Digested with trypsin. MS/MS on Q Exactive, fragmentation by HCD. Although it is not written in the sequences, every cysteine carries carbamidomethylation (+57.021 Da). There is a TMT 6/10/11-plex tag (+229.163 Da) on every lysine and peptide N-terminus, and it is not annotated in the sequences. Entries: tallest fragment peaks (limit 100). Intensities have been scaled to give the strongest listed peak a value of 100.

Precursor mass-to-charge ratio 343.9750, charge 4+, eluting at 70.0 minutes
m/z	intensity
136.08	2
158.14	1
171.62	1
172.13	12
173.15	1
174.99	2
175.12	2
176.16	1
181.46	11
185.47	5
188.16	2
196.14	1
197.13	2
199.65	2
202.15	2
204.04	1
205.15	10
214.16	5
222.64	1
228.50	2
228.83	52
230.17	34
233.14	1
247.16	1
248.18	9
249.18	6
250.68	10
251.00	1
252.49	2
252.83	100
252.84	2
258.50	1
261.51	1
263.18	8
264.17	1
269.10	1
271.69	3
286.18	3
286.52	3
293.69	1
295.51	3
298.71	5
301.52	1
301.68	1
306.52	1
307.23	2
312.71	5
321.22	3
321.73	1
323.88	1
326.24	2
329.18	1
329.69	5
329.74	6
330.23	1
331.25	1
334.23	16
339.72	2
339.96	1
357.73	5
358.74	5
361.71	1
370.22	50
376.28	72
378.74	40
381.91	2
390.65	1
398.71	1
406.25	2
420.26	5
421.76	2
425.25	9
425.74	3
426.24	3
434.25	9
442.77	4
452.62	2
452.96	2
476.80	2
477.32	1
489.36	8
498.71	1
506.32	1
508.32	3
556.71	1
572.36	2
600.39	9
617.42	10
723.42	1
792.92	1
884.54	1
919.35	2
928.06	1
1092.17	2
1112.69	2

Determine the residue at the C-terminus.
Lysine, K.

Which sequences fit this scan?
* RRVDQLK (confidence 0.90)

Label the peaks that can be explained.
b2+++ 181.46; tag ion 230.17; b4+++ 252.83; b2-NH3++ 263.18; b2++ 271.69; b5+++ 295.51; b3-NH3++ 312.71; b3++ 321.22; precursor-NH3++++ 339.72; b4-NH3++ 370.22; y1 376.28; b4++ 378.74; b5-NH3++ 434.25; b5++ 442.77; y2 489.36; y3-NH3 600.39; y3 617.42